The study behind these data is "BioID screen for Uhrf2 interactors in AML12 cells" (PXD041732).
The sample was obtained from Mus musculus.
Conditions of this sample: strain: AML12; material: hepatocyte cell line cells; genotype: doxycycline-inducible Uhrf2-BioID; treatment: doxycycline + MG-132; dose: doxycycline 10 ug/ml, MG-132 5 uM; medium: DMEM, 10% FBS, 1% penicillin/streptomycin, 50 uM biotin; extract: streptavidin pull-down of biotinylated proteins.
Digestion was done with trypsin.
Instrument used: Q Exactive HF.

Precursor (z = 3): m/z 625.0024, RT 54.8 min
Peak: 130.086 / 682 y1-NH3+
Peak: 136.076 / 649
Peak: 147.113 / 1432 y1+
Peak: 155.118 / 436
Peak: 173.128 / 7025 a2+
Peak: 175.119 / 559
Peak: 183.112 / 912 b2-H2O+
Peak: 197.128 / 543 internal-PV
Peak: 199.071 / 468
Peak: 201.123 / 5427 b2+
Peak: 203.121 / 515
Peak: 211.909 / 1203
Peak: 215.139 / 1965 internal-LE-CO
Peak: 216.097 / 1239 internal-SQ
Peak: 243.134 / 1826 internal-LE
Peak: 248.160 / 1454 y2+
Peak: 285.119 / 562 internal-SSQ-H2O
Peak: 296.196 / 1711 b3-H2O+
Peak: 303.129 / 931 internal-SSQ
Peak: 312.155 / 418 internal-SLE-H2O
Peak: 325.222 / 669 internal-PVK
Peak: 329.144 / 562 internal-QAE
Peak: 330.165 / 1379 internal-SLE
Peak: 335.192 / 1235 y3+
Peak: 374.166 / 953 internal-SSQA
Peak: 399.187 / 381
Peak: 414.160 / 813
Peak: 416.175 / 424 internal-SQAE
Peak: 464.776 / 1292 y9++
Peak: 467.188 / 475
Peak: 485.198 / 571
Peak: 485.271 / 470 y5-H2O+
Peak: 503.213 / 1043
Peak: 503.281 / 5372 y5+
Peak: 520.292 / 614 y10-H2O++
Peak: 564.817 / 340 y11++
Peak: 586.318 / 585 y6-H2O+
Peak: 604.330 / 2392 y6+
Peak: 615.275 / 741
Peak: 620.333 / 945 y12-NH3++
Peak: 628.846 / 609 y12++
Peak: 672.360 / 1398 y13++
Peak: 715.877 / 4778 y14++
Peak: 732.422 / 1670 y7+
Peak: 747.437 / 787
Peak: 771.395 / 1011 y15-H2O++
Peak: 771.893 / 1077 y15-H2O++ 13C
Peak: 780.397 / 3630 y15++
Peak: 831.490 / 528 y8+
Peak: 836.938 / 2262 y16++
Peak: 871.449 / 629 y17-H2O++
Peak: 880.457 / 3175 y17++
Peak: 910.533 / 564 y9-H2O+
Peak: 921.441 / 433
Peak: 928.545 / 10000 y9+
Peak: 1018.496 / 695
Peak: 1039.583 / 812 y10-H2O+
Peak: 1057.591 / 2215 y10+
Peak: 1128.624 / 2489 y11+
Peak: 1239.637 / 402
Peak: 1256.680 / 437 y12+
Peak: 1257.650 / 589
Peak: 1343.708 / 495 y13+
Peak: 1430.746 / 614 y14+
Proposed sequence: ISLESSQAEPVKTPASTK (confident)
Modifications: none | Mass error: +0.7 ppm | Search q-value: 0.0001 | Protein's organism: Mus musculus | Precursor neutral mass: 1871.985 Da